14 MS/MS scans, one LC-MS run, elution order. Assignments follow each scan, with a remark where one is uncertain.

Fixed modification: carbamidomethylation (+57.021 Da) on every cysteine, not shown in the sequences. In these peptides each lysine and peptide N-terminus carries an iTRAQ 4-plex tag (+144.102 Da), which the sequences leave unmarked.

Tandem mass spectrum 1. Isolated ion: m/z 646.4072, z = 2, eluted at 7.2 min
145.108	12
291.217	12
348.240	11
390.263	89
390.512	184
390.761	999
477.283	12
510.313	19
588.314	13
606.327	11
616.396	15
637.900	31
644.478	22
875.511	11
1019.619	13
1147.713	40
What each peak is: 291.22 y(1), 348.24 y(2), 477.28 y(3), 606.33 y(4), 875.51 y(6), 588.31 y(4)-18, 637.90 parent-17^2, 145.11 whole tag
Rank 1: KLREEGK [fairly high, 90%]

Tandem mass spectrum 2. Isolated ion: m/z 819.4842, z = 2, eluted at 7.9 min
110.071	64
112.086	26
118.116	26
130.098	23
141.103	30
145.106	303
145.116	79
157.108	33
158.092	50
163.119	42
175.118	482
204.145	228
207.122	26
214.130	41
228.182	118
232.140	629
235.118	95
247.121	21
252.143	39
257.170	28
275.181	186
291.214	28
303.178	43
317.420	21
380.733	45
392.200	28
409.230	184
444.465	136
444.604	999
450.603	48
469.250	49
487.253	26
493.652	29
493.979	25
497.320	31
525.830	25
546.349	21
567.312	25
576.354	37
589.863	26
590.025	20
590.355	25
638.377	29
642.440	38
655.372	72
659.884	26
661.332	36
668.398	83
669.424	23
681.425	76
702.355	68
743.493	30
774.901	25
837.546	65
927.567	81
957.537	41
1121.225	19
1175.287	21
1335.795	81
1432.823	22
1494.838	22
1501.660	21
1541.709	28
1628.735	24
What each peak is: none
Rank 1: unassigned

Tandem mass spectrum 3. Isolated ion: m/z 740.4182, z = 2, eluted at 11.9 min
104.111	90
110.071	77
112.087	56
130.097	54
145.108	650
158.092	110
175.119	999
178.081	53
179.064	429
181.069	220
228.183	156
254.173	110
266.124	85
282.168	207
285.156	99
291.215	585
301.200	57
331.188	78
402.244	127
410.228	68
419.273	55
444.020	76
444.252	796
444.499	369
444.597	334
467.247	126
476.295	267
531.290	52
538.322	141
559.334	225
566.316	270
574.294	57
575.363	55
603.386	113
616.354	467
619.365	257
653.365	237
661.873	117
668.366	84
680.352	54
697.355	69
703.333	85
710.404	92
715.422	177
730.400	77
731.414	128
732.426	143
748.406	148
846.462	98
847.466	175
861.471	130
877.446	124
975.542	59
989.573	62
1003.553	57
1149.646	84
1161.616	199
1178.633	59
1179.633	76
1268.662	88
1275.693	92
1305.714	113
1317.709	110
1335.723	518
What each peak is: 175.12 y(1), 619.37 y(4), 748.41 y(5), 877.45 y(6), 1149.65 y(7), 331.19 b(1), 603.39 b(2), 732.43 b(3), 861.47 b(4), 1305.71 b(7), 653.37 b(7)^2, 158.09 y(1)-17, 730.40 y(5)-18, 566.32 y(7)-18^2, 731.41 parent-18^2, 531.29 int. KEE, 574.29 int. EKGD, 112.09 imm. R-17, 145.11 whole tag
Rank 1: WKEEKGDR [fairly high, 85%] or something unlisted [very low, 15%]

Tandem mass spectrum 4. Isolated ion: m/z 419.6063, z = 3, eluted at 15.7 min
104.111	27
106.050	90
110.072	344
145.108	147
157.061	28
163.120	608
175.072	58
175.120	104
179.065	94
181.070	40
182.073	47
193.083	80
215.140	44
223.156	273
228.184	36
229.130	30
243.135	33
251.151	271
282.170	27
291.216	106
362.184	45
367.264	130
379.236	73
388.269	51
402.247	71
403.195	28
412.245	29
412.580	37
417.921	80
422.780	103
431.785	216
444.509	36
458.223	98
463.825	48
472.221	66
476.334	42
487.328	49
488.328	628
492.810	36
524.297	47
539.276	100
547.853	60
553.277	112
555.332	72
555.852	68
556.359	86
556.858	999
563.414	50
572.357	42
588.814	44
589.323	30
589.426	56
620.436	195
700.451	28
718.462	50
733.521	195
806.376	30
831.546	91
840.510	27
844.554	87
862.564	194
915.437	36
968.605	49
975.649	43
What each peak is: 291.22 y(1), 563.41 y(2), 620.44 y(3), 733.52 y(4), 367.26 y(4)^2, 862.56 y(5), 431.79 y(5)^2, 975.65 y(6), 488.33 y(6)^2, 282.17 b(1), 524.30 b(3), 844.55 y(5)-18, 422.78 y(5)-18^2, 572.36 int. ELGK, 110.07 imm. H, 145.11 whole tag
Rank 1: HLELGKK [fairly high, 90%]

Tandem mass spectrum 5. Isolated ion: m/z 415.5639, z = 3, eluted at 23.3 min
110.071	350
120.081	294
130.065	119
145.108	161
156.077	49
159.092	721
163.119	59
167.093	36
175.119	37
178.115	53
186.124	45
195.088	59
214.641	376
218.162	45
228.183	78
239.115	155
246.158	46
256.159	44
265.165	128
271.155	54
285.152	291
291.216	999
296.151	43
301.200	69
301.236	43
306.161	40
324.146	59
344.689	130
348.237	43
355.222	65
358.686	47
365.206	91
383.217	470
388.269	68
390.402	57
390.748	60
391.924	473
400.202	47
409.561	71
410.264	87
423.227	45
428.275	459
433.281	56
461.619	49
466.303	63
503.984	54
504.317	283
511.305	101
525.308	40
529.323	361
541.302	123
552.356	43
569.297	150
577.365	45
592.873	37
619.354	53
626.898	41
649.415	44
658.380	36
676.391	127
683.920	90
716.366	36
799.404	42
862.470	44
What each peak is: 291.22 y(1), 428.28 y(2), 214.64 y(2)^2, 529.32 y(3), 265.17 y(3)^2, 676.39 y(4), 862.47 y(5), 246.16 b(1), 383.22 b(2), 569.30 b(3), 285.15 b(3)^2, 716.37 b(4), 358.69 b(4)^2, 410.26 y(2)-18, 511.31 y(3)-18, 256.16 y(3)-18^2, 658.38 y(4)-18, 423.23 y(5)-17^2, 365.21 b(2)-18, 799.40 b(5)-18, 400.20 b(5)-18^2, 218.16 a(1), 355.22 a(2), 541.30 a(3), 409.56 parent-18^3, 239.12 int. TH, 296.15 int. HW-28, 324.15 int. HW, 110.07 imm. H, 120.08 imm. F, 159.09 imm. W, 145.11 whole tag
Rank 1: THWFTHK [fairly high, 85%] or something unlisted [very low, 15%]

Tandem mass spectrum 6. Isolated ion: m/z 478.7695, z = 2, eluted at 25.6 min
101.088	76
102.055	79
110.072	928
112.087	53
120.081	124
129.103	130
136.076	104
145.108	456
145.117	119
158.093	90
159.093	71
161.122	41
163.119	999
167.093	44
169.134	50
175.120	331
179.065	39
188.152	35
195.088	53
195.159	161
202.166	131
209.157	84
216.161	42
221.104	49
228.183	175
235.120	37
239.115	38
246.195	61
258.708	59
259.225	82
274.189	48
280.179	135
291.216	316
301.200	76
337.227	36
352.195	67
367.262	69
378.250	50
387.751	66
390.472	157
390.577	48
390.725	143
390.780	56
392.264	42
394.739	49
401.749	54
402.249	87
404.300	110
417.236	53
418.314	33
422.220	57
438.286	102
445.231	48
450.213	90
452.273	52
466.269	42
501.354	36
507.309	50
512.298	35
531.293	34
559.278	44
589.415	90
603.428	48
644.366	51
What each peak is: none
Rank 1: not identified

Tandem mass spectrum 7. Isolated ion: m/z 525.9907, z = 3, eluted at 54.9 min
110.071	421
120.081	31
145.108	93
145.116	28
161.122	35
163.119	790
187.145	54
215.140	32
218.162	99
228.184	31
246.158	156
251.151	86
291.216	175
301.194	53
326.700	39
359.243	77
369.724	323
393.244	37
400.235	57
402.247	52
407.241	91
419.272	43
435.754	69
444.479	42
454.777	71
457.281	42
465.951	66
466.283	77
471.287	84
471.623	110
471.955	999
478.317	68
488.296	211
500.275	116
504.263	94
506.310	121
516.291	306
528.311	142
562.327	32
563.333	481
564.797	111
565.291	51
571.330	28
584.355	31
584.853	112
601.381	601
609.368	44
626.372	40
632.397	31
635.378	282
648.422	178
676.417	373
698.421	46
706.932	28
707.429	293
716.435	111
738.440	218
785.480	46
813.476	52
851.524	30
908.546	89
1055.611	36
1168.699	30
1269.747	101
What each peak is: none
Rank 1: no peptide assigned

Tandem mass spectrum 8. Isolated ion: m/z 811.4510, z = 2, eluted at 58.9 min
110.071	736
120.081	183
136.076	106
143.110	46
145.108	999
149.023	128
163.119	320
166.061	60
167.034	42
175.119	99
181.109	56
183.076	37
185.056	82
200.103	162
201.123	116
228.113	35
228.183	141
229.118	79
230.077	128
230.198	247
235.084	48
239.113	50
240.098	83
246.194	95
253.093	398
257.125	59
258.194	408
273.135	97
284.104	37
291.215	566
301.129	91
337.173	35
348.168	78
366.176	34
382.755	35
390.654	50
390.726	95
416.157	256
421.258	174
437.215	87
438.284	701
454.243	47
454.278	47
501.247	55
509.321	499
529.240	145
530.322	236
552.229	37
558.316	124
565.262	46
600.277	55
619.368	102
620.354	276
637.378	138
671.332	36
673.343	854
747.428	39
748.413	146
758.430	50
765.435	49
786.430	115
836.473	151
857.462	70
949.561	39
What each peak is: 291.22 y(1), 438.28 y(2), 509.32 y(3), 637.38 y(4), 765.44 y(5), 836.47 y(6), 949.56 y(7), 258.19 b(1), 421.26 b(2), 558.32 b(3), 673.34 b(4), 786.43 b(5), 857.46 b(6), 619.37 y(4)-18, 620.35 y(4)-17, 748.41 y(5)-17, 230.20 a(1), 530.32 a(3), 758.43 a(5), 200.10 int. AQ, 201.12 int. DI-28, 229.12 int. DI, 253.09 int. HD, 257.13 int. QQ, 273.14 int. YH-28, 301.13 int. YH, 366.18 int. HDI, 416.16 int. YHD, 437.22 int. HDIA, 529.24 int. YHDI, 110.07 imm. H, 120.08 imm. F, 136.08 imm. Y, 145.11 whole tag
Rank 1: LYHDIAQQAFK [high, 99%]

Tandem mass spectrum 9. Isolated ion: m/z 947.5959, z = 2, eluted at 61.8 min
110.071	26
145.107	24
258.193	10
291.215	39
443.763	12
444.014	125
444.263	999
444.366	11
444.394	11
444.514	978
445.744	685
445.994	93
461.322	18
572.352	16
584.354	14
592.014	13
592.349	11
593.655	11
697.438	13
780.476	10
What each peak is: 291.22 y(1), 461.32 y(3), 258.19 b(1), 572.35 y(4)-17, 110.07 imm. H, 145.11 whole tag
Rank 1: IHPVDKLTIQGLK [fairly high, 85%] or something unlisted [very low, 15%]

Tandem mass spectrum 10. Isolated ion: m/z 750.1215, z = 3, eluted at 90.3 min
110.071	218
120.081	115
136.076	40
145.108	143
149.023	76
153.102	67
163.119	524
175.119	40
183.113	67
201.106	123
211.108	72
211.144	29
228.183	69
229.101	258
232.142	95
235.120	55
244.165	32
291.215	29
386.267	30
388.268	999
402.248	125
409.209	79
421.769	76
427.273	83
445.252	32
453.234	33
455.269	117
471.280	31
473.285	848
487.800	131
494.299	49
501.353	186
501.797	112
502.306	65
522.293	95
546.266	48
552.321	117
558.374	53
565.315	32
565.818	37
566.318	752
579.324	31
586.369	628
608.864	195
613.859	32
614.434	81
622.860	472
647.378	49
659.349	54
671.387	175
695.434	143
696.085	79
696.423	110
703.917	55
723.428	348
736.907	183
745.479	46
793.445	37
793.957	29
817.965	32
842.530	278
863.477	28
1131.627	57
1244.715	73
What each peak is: none
Rank 1: unidentified

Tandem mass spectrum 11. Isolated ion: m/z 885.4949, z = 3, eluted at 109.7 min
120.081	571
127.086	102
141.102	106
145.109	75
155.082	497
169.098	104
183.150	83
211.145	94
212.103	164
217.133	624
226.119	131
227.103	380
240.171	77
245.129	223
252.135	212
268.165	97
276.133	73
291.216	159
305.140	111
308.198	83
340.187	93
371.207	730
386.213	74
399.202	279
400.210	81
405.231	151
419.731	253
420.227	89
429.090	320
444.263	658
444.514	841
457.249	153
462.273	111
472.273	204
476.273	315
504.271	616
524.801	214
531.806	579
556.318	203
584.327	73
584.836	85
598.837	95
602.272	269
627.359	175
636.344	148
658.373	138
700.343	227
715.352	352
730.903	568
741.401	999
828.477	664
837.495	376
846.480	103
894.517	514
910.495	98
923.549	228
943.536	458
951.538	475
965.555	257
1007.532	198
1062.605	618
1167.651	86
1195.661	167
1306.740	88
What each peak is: none
Rank 1: none found

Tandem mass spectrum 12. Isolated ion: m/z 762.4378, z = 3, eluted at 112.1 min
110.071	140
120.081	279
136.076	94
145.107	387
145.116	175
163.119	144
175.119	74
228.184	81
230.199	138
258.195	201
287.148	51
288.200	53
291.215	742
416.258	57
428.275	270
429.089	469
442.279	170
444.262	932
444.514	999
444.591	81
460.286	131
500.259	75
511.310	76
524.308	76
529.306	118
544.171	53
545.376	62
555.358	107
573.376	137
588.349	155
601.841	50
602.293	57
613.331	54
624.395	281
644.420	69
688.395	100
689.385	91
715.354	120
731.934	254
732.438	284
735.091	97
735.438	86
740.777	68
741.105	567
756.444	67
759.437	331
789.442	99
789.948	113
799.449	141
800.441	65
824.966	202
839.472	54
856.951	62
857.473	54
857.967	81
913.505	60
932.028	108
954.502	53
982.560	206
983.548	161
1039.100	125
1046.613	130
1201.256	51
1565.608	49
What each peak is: 291.22 y(1), 428.28 y(2), 688.40 y(4), 856.95 y(13)^2, 913.51 y(14)^2, 258.20 b(1), 460.29 b(3), 573.38 b(4), 644.42 b(5), 759.44 b(6), 588.35 b(9)^2, 799.45 b(13)^2, 511.31 y(3)-64, 624.40 y(4)-64, 1046.61 y(8)-64, 824.97 y(13)-64^2, 442.28 b(3)-18, 555.36 b(4)-18, 230.20 a(1), 545.38 a(4), 741.11 parent-64^3, 756.44 parent-18^3, 110.07 imm. H, 120.08 imm. F, 145.11 whole tag
Rank 1: LTTLADLFRPPIDLM[Oxidation]HK [fairly high, 90%]

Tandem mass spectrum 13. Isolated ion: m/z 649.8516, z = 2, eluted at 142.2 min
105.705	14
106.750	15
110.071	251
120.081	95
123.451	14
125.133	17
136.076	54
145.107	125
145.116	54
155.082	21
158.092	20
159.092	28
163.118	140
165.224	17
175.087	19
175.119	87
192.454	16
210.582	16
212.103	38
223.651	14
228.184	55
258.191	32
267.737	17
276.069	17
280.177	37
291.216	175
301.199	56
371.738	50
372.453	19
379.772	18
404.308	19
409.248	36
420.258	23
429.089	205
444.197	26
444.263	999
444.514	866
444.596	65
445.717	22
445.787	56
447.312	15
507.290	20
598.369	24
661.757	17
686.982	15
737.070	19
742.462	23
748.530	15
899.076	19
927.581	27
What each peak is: none
Rank 1: none found

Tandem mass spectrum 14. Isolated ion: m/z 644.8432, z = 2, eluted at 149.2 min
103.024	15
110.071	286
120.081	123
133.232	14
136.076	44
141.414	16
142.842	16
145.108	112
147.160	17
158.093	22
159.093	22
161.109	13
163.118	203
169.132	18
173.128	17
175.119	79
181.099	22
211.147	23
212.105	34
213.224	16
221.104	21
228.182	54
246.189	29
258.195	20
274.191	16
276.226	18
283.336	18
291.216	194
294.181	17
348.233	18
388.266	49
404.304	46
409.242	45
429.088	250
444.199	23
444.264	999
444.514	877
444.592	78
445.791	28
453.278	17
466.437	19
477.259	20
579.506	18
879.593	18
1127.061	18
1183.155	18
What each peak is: none
Rank 1: no reliable match

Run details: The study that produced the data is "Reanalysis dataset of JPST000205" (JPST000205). The sample material stems from Homo sapiens. Proteolysis was carried out with trypsin. MS instrument: LTQ Orbitrap Velos.